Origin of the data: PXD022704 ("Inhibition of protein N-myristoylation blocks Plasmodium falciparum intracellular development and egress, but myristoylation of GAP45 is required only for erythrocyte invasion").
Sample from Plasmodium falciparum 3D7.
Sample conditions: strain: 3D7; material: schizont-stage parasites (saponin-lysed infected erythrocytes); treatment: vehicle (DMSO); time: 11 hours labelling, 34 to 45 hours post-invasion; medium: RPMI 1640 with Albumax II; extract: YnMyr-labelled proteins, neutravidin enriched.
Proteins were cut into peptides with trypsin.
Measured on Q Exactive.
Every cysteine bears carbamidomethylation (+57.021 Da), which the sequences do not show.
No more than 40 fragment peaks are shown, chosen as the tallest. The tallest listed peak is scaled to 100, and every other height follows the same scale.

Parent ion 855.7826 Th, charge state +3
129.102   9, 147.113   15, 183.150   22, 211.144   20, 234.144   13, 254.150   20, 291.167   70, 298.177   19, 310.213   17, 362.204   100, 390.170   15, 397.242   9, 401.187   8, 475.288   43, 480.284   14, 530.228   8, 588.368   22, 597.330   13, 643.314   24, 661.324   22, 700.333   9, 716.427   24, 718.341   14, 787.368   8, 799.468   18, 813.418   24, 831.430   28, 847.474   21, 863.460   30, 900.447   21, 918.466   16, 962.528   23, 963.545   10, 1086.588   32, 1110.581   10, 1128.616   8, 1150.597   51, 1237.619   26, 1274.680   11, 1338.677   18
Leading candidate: GTLM(+15.99)ELGISPIVTSGMVM(+15.99)QLLAGSK (90%); or GTLM(+15.99)ELGISPIVTSGM(+15.99)VMQLLAGSK (5%)
Calculated mass: 2564.3264 Da
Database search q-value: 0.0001
Protein: Protein transport protein SEC61 subunit alpha (PF3D7_1346100, Q8IDN6)
Location: 73-97
Precursor neutral mass: 2564.326 Da
Assignments under the best match:
- y(1)-H2O, 129.102
- y(1), 147.113
- int PI-CO, 183.150
- int PI, 211.144
- y(2), 234.144
- b(3)-H2O, 254.150
- y(3), 291.167
- int ISP, 298.177
- int PIV, 310.213
- y(4), 362.204
- int LM(+15.99)E, 390.170
- int SPIV, 397.242
- b(4)-H2O, 401.187
- y(5), 475.288
- b(5)-H2O, 530.228
- y(6), 588.368
- b(6)-H2O, 643.314
- b(6), 661.324
- b(7)-H2O, 700.333
- y(7), 716.427
- b(7), 718.341
- y(8)-CH4SO, 799.468
- b(8)-H2O, 813.418
- b(8), 831.430
- y(8), 863.460
- b(9)-H2O, 900.447
- b(9), 918.466
- y(9), 962.528
- b(11)-H2O, 1110.581
- b(11), 1128.616
- y(11), 1150.597
- y(12), 1237.619
- y(13)-CH4SO, 1274.680
- y(13), 1338.677